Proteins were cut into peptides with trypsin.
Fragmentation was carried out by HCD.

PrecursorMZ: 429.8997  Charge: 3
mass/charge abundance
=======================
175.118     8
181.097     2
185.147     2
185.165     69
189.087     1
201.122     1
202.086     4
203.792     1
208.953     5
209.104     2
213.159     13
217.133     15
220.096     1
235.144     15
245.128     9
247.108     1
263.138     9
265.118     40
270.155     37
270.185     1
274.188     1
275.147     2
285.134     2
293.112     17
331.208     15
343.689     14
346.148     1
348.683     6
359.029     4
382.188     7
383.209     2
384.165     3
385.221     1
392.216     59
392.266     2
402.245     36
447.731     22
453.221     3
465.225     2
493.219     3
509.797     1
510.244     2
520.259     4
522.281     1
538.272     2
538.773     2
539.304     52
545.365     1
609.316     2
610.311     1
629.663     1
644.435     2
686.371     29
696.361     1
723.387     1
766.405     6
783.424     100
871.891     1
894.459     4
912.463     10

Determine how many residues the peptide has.
Its length is 11 residues.

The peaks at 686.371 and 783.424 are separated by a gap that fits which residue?
Peak-to-peak difference 97.053; matches proline (P), residue mass 97.053.

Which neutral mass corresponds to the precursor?
Multiplying (m/z − 1.00728) by 3 gives a neutral mass of 1286.677 Da.

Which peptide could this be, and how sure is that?
LVYEPFHAGVR
Match confidence: confident, 99%

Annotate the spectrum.
175.118 = y1, 185.165 = a2, 209.104 = internal HA, 213.159 = b2, 217.133 = internal PF-CO, 235.144 = internal VY-CO, 245.128 = internal PF, 263.138 = internal VY, 265.118 = internal YE-CO, 270.155 = y5²⁺, 274.188 = y2, 285.134 = internal FH, 293.112 = internal YE, 331.208 = y3, 343.689 = y6²⁺, 382.188 = internal PFH, 385.221 = y4-NH3, 392.216 = y7²⁺, 402.245 = y4, 447.731 = y8-H2O²⁺, 453.221 = internal PFHA, 510.244 = internal PFHAG, 522.281 = y5-NH3, 538.272 = y9²⁺, 538.773 = y9²⁺ 13C, 539.304 = y5, 609.316 = internal PFHAGV, 686.371 = y6, 766.405 = y7-NH3, 783.424 = y7, 894.459 = y8-H2O, 912.463 = y8